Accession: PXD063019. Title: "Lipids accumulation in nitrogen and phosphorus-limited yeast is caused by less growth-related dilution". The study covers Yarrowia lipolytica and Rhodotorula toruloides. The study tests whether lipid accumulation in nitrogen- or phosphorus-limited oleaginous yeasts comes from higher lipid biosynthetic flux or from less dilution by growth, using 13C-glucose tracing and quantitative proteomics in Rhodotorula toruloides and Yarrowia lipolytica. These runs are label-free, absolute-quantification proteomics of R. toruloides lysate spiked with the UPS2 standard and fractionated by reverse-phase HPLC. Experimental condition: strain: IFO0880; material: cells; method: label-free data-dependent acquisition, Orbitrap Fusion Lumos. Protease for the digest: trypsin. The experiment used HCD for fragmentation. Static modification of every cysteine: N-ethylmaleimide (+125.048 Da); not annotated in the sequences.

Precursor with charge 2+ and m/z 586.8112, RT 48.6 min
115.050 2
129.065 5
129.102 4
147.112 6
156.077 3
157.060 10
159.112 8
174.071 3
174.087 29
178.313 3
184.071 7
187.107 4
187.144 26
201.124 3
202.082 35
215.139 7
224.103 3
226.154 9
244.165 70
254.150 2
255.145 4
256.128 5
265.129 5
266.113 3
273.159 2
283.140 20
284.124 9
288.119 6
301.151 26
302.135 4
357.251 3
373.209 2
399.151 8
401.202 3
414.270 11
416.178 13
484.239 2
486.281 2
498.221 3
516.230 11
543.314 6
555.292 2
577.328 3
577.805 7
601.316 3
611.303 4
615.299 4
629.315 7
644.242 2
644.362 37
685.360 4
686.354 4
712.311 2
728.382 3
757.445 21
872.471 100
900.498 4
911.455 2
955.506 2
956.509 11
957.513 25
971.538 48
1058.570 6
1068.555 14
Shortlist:
1) NSVDITEGIPK	near certain, 99%
Modified residues: none | Elemental formula: C50H85N13O19 | Calculated mass: 1171.6085 Da | Backbone bonds with an ion: 10 of 10 | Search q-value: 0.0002
Identified fragments:
129.10 → y1-18
147.11 → y1
159.11 → internal SV-28
174.09 → a2
184.07 → b2-18
187.11 → internal SV
187.14 → internal IT-28
202.08 → b2
215.14 → internal IT
226.15 → y2-18
244.17 → y2
273.16 → a3
283.14 → b3-18
284.12 → b3-17
288.12 → internal TEG
301.15 → b3
302.14 → internal SVD
357.25 → y3
399.15 → b4-17
401.20 → internal ITEG
414.27 → y4
416.18 → b4
543.31 → y5
577.81 → parent-18^2
644.36 → y6
757.45 → y7
872.47 → y8
971.54 → y9
1058.57 → y10